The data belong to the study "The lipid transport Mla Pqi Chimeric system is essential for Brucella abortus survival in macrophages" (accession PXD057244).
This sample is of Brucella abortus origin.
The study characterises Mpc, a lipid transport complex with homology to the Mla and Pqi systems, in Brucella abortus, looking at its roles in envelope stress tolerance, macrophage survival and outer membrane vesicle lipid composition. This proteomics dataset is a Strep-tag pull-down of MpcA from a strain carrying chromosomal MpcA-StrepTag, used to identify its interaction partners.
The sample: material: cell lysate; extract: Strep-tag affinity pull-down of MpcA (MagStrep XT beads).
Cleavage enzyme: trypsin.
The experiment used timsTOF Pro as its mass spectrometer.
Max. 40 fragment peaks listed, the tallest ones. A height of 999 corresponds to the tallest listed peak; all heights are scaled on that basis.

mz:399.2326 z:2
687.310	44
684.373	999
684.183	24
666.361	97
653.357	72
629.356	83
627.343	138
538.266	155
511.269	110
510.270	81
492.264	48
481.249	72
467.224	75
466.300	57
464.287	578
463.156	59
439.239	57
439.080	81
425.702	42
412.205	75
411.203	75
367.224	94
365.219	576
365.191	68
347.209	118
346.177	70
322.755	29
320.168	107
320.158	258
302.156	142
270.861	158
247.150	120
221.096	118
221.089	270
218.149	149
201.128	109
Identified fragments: 218.149 (y2) | 365.219 (y3) | 464.287 (y4) | 627.343 (y5) | 684.373 (y6) | 347.209 (y3-H2O) | 320.158 (int(GYV))
Top candidate: IGYVFAK (secure, 99%)
Molecular formula: C40H60N8O9 | Monoisotopic mass: 796.4483 Da | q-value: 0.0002 | Organism: Brucella abortus | Precursor neutral mass: 796.451 Da